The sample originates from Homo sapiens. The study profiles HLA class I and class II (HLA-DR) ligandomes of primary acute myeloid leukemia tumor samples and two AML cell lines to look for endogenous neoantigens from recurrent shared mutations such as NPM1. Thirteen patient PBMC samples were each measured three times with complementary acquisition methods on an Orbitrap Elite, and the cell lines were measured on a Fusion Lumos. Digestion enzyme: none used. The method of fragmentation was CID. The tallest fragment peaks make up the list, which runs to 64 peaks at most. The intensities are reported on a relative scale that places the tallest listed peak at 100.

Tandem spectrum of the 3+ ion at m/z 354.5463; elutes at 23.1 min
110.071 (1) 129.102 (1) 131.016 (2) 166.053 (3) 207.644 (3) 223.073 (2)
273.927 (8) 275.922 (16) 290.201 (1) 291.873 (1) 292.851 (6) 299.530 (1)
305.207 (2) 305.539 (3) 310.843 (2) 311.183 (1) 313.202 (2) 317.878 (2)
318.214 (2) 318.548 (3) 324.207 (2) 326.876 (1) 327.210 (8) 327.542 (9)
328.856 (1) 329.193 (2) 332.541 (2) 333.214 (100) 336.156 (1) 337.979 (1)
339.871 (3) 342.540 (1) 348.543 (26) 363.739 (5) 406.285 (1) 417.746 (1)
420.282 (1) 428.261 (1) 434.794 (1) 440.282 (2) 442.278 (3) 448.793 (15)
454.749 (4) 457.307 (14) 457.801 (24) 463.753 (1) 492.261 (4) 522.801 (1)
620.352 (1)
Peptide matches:
  ARTLKRLGM[Oxidation]: 99%
Mods: oxidation on M9 | Elemental formula: C44H84N16O12S | Calculated monoisotopic mass: 1060.6175 Da | Precursor mass error: -0.4 ppm | Share of listed intensity explained: 56% | Bond coverage: 7 of 8 | Protein match: Lysozyme C (LYZ, P61626) | Residues: 27-35 | Taxon: Homo sapiens | Measured neutral mass: 1060.617 Da
Explained peaks: 333.214 -> precursor-CH4SO 3+, 348.543 -> precursor-H2O 3+, 448.793 -> b8 2+, 363.739 -> b6 2+, 492.261 -> y4, 442.278 -> b4, 166.053 -> y1, 329.193 -> b3, 440.282 -> b8-NH3 2+, 223.073 -> y2, 417.746 -> y7 2+, 420.282 -> b7 2+, 428.261 -> y4-CH4SO, 620.352 -> y5, 336.156 -> y3, 311.183 -> b3-H2O